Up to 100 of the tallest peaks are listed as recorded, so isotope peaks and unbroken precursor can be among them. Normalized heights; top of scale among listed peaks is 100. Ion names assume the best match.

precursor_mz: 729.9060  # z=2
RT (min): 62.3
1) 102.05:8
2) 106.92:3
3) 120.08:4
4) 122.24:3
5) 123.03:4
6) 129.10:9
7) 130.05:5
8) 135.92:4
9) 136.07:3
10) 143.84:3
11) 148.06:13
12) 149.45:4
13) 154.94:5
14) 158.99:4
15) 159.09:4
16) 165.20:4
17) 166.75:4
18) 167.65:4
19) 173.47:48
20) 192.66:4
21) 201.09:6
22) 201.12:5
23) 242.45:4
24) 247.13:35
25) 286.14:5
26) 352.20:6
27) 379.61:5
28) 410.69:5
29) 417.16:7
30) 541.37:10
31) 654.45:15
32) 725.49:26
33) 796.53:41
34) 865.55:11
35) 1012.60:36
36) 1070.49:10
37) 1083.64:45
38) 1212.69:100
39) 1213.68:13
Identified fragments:
* 148.06 = y1
* 247.13 = y2
* 541.37 = b5
* 654.45 = b6
* 725.49 = b7
* 796.53 = b8
* 1012.60 = b10
* 1083.64 = b11
* 1212.69 = b12
* 130.05 = y1-H2O
* 865.55 = b9-H2O
* 201.09 = internal EA
* 201.12 = internal SL
* 417.16 = internal SEAE
* 102.05 = E immonium
Sequence: KIVSLLAASEAEVE
Match confidence: almost certain, 99%
Close rivals: nothing close
Calculated monoisotopic mass: 1457.7977 Da
Intensity explained: 69%
Backbone bonds with an ion: 8 of 13
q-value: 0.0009
Precursor neutral mass: 1457.797 Da

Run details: The sample analysed here came from Homo sapiens. Sample details: material: B lymphoblastoid cells (EBV-transformed), HLA-DQ8 immunopurified peptides; extract: anti-HLA-DQ immunoaffinity, acid elution. The analysis was done without digesting the sample with a protease. Spectrometer: Orbitrap Fusion.